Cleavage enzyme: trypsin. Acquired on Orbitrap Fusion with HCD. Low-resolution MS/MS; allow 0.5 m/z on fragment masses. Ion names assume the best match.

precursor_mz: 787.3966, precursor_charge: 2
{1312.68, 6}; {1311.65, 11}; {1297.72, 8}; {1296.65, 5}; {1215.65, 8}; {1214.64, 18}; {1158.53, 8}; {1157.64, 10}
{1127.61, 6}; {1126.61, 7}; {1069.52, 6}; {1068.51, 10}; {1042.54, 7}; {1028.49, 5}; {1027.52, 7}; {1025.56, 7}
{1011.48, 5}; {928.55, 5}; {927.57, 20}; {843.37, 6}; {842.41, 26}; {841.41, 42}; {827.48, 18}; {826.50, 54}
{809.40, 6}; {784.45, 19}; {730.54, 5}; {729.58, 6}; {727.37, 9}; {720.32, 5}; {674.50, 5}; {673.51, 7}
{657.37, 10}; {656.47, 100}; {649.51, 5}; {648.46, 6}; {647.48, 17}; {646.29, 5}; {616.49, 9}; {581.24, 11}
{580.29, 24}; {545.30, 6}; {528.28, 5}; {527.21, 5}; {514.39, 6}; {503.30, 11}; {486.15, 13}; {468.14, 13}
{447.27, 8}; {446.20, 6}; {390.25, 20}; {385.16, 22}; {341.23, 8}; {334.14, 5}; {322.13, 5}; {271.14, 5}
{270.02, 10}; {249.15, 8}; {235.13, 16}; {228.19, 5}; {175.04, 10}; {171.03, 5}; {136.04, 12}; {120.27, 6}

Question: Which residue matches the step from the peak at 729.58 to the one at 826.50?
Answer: A residue mass of 97.05, that of proline (P), matches the observed gap of 96.92.

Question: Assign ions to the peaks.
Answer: y1 (175.04), y4 (390.25), y5 (503.30), y6 (616.49), y7 (729.58), y8 (826.50), y9 (927.57), y10 (1042.54), y11 (1157.64), y12 (1214.64), y13 (1311.65), y13²⁺ (656.47), y2-H2O (228.19), y8-NH3 (809.40), y10-NH3 (1025.56), a2 (235.13), a7 (720.32), y8 isotope (827.48), y9 isotope (928.55), y11 isotope (1158.53), y12 isotope (1215.65), y13 isotope (1312.68)

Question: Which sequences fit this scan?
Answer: DFPGDDTPIIIGSAR (confidence 0.99)

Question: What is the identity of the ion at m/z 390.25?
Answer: That peak, m/z 390.25, is y4: the last 4 residues (GSAR), charge 1+.

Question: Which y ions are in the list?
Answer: y1, y4, y5, y6, y7, y8, y9, y10, y11, y12 and y13.